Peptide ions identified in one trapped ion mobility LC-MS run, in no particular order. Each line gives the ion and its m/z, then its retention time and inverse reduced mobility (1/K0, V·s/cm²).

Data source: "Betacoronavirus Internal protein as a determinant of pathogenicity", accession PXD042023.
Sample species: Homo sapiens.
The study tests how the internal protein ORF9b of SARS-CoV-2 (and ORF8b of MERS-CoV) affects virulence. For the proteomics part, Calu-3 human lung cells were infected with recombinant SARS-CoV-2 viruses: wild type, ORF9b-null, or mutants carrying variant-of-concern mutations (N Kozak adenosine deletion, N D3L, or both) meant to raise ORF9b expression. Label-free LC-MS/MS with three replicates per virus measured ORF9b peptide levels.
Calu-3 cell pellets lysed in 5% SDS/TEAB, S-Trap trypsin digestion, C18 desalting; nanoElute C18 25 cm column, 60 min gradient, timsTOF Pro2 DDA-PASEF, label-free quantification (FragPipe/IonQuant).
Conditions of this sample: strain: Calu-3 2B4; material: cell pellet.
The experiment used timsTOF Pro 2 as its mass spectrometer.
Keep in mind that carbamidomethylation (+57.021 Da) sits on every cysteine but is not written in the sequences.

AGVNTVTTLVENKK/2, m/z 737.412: 25.5 min, 1/K0 1.030
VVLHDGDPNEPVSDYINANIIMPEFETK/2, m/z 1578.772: 48.6 min, 1/K0 1.480
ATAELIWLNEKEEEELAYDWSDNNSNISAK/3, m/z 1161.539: 48.5 min, 1/K0 1.293
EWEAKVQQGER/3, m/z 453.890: 25.8 min, 1/K0 0.771
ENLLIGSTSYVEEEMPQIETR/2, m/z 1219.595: 48.0 min, 1/K0 1.316
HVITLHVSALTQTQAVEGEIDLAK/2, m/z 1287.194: 41.0 min, 1/K0 1.395
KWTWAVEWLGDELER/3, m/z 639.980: 50.2 min, 1/K0 0.857
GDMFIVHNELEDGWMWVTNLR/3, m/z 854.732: 53.7 min, 1/K0 1.059
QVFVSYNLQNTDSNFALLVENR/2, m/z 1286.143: 49.2 min, 1/K0 1.329
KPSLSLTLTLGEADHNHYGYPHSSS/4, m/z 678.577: 34.3 min, 1/K0 0.901
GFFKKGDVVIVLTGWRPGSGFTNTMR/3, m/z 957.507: 43.9 min, 1/K0 1.066
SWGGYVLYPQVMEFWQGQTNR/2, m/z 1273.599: 53.4 min, 1/K0 1.302
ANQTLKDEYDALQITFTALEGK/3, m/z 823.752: 50.9 min, 1/K0 1.071
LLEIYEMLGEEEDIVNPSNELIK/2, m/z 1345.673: 55.2 min, 1/K0 1.386
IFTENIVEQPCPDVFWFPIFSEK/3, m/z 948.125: 57.1 min, 1/K0 0.997
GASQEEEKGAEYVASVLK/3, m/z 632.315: 36.1 min, 1/K0 0.907
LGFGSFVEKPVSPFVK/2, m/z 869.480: 42.8 min, 1/K0 1.172
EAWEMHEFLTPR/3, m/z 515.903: 38.2 min, 1/K0 0.811
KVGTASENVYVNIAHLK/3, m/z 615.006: 29.0 min, 1/K0 0.891
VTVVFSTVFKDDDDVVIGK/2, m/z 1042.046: 44.8 min, 1/K0 1.251
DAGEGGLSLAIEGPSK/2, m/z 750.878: 37.8 min, 1/K0 0.999
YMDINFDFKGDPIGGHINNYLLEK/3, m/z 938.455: 46.7 min, 1/K0 1.025
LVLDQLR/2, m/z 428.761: 31.6 min, 1/K0 0.796
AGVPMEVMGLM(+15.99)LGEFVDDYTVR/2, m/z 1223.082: 55.2 min, 1/K0 1.328